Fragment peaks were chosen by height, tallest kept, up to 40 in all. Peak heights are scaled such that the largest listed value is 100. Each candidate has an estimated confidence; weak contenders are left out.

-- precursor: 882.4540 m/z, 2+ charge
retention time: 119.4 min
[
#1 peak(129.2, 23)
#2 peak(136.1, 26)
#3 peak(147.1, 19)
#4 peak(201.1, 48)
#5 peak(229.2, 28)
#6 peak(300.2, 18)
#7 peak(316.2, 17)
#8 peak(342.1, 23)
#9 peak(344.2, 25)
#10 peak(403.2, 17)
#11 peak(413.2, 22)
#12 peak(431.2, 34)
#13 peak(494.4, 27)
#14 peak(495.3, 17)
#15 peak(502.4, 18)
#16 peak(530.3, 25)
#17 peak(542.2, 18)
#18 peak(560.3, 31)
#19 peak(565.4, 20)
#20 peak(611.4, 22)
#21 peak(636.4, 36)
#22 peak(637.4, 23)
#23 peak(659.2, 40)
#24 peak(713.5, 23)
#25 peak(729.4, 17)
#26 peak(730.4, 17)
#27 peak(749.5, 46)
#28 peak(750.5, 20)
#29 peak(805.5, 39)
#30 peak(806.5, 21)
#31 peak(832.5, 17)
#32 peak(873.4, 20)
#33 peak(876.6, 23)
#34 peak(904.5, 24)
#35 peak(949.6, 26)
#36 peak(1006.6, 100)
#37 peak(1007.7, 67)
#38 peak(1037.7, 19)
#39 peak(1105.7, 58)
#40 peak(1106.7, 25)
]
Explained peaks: 147.1 = y_1; 494.4 = y_4; 565.4 = y_5; 636.4 = y_6; 749.5 = y_7; 949.6 = y_9; 1006.6 = y_10; 1105.7 = y_11; 229.2 = b_2; 344.2 = b_3; 530.3 = b_5; 659.2 = b_6; 129.2 = y_1-18; 201.1 = a_2; 316.2 = a_3; 431.2 = a_4; 873.4 = parent-18(2+); 136.1 = imm(Y); 750.5 = y_7 isotope; 1007.7 = y_10 isotope; 1106.7 = y_11 isotope
Peptide: VEDDAEVGSLIAAYLAK, 99%
Modified residues: none; Precursor error: -3.1 ppm; Bond coverage: 11 of 16; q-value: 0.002; Termini: one end was not made by the enzyme; Order not shown by the fragments: V1-E2, D4-A5, S9-L10, Y14-A16

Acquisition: Proteins were proteolysed with trypsin. The peptide ions were fragmented by HCD; the mass spectrometer was Orbitrap Fusion. Fragment tolerance: 0.5 m/z.